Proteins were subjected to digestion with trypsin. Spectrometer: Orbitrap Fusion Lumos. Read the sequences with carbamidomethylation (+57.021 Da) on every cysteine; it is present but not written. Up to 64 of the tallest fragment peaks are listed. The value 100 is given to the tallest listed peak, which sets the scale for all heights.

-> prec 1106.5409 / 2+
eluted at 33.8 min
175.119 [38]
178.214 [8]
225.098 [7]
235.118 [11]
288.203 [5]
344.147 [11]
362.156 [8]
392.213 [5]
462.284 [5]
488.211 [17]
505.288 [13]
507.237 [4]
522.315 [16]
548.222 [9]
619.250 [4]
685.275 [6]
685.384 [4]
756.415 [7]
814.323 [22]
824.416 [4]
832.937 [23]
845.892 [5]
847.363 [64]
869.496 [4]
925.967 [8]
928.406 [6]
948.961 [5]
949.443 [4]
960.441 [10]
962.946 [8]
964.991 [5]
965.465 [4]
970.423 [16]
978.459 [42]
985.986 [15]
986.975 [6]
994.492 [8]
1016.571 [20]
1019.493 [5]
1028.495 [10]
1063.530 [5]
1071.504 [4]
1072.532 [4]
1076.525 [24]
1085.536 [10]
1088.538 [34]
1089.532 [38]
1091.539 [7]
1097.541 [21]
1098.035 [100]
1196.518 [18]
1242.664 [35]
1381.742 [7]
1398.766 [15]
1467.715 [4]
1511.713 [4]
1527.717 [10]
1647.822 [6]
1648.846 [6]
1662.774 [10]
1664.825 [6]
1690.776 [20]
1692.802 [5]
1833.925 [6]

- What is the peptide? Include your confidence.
  1) SHHGEHERPEFIAYPHLR [0.99]

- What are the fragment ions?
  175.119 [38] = y1
178.214 [8] = ?
225.098 [7] = b2
235.118 [11] = internal PH
288.203 [5] = y2
344.147 [11] = b3-H2O
362.156 [8] = b3
392.213 [5] = ?
462.284 [5] = ?
488.211 [17] = ?
505.288 [13] = y4-NH3
507.237 [4] = ?
522.315 [16] = y4
548.222 [9] = b5
619.250 [4] = ?
685.275 [6] = b6
685.384 [4] = y5
756.415 [7] = y6
814.323 [22] = b7
824.416 [4] = y13-NH3++
832.937 [23] = y13++
845.892 [5] = b14++
847.363 [64] = ?
869.496 [4] = y7
925.967 [8] = y15++
928.406 [6] = ?
948.961 [5] = ?
949.443 [4] = ?
960.441 [10] = ?
962.946 [8] = b16++
964.991 [5] = ?
965.465 [4] = ?
970.423 [16] = b8
978.459 [42] = ?
985.986 [15] = y16-NH3++
986.975 [6] = ?
994.492 [8] = y16++
1016.571 [20] = y8
1019.493 [5] = b17++
1028.495 [10] = ?
1063.530 [5] = ?
1071.504 [4] = ?
1072.532 [4] = ?
1076.525 [24] = ?
1085.536 [10] = ?
1088.538 [34] = ?
1089.532 [38] = ?
1091.539 [7] = ?
1097.541 [21] = precursor-H2O++
1098.035 [100] = precursor-NH3++
1196.518 [18] = b10
1242.664 [35] = y10
1381.742 [7] = y11-NH3
1398.766 [15] = y11
1467.715 [4] = ?
1511.713 [4] = ?
1527.717 [10] = b13
1647.822 [6] = y13-NH3
1648.846 [6] = ?
1662.774 [10] = a14
1664.825 [6] = ?
1690.776 [20] = b14
1692.802 [5] = ?
1833.925 [6] = y15-NH3

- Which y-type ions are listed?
  y1, y2, y4, y5, y6, y7, y8, y10, y11, y13, y15 and y16.

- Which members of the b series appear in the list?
  b2, b3, b5, b6, b7, b8, b10, b13, b14, b16 and b17.